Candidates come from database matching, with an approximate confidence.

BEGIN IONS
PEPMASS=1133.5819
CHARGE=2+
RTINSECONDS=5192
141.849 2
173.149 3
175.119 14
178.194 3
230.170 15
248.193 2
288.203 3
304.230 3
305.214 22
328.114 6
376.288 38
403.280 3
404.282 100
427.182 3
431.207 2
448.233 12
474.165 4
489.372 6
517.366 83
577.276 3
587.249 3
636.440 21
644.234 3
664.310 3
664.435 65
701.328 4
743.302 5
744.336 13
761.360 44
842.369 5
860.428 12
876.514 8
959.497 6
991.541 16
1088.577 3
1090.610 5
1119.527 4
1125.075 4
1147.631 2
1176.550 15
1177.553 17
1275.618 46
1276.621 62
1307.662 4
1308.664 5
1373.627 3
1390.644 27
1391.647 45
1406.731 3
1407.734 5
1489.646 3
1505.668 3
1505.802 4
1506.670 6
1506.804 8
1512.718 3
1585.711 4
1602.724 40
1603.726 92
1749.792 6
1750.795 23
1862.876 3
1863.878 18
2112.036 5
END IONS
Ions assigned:
* 175.119 = y(1)
* 288.203 = y(2)
* 305.214 = whole tag
* 328.114 = internal-PDD
* 376.288 = a(1)
* 404.282 = b(1)
* 427.182 = internal-PDDV
* 431.207 = y(3)-NH3
* 448.233 = y(3)
* 474.165 = internal-PSEC[Carbamidomethyl]
* 489.372 = a(2)
* 517.366 = b(2)
* 577.276 = y(4)
* 587.249 = internal-PSEC[Carbamidomethyl]L
* 636.440 = a(3)
* 644.234 = internal-PDDVGC[Carbamidomethyl]
* 664.310 = y(5)
* 664.435 = b(3)
* 744.336 = y(6)-NH3
* 761.360 = y(6)
* 860.428 = y(7)
* 876.514 = b(5)
* 959.497 = y(8)
* 991.541 = b(6)
* 1090.610 = b(7)
* 1119.527 = y(9)
* 1125.075 = p-NH3++
* 1147.631 = b(8)
* 1176.550 = y(10)
* 1177.553 = y(10) iso1
* 1275.618 = y(11)
* 1276.621 = y(11) iso1
* 1307.662 = b(9)
* 1308.664 = b(9) iso1
* 1373.627 = y(12)-NH3
* 1390.644 = y(12)
* 1391.647 = y(12) iso1
* 1406.731 = b(10)
* 1407.734 = b(10) iso1
* 1505.668 = y(13)
* 1505.802 = b(11)
* 1585.711 = y(14)-NH3
* 1602.724 = y(14)
* 1749.792 = y(15)
* 1862.876 = y(16)
Suggested sequence: [TMTpro]-VLFPDDVGC[Carbamidomethyl]VVPSEC[Carbamidomethyl]LR
Confidence: 99%
Other candidates: nothing close
Molecular formula: C93[13C]7H161N23[15N]2O30S2; Explained intensity: 80%; Order not shown by the fragments: none

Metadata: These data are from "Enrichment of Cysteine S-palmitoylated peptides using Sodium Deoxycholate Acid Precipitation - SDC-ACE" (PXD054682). Species in the dataset: Acyrthosiphon pisum and Mus musculus. Experimental condition: material: tissue membrane protein fraction (pooled TMT mix of six tissues); tmt channels: kidney, heart, brain, liver, brown adipose tissue, white adipose tissue (2 replicates each), tissue mixture; extract: SDC-ACE enriched de-palmitoylated peptides; method: TMTpro labelling, high pH RP fractionation, Orbitrap Exploris 480, HCD; fraction: high pH fraction 05. The digesting enzyme was trypsin. Spectra were acquired by HCD fragmentation.